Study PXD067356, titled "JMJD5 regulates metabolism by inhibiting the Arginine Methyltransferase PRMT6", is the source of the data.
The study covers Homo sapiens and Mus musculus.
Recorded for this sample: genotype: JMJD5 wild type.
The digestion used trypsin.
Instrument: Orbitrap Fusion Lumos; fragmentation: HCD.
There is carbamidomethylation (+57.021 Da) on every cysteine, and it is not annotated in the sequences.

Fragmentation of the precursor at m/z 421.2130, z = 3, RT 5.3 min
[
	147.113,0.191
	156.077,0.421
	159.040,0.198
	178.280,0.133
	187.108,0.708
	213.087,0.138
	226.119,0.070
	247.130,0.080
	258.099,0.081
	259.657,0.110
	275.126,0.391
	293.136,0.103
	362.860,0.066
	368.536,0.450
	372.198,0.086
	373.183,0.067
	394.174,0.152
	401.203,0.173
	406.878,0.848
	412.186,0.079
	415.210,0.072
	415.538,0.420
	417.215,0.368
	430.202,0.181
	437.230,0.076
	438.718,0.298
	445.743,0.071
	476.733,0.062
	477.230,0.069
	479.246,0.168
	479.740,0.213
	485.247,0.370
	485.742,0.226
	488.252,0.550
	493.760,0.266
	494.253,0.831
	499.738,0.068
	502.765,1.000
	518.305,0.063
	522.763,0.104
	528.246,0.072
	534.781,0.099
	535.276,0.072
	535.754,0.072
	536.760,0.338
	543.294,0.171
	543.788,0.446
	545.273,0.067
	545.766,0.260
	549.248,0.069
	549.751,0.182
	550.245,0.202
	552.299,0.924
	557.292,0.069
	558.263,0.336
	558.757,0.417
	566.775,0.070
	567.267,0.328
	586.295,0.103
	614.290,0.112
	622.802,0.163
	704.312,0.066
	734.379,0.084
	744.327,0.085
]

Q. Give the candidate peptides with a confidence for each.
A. [Carbamyl]-DVNRTDRTNK (85%); or anything else (15%)

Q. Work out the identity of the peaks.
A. {"y1": 147.113, "b1": 159.040, "y4 2+": 259.657, "y9 3+": 368.536, "internal-NRT": 372.198, "internal-RTD": 373.183, "parent-H2O 3+": 415.210, "parent-NH3 3+": 415.538, "y7-NH3 2+": 437.230, "y7 2+": 445.743, "y8-H2O 2+": 493.760, "y8-NH3 2+": 494.253, "y8 2+": 502.765, "y4": 518.305, "y9-H2O 2+": 543.294, "y9-NH3 2+": 543.788, "b9-NH3 2+": 549.751, "y9 2+": 552.299, "b9 2+": 558.263, "y6": 734.379, "b6": 744.327}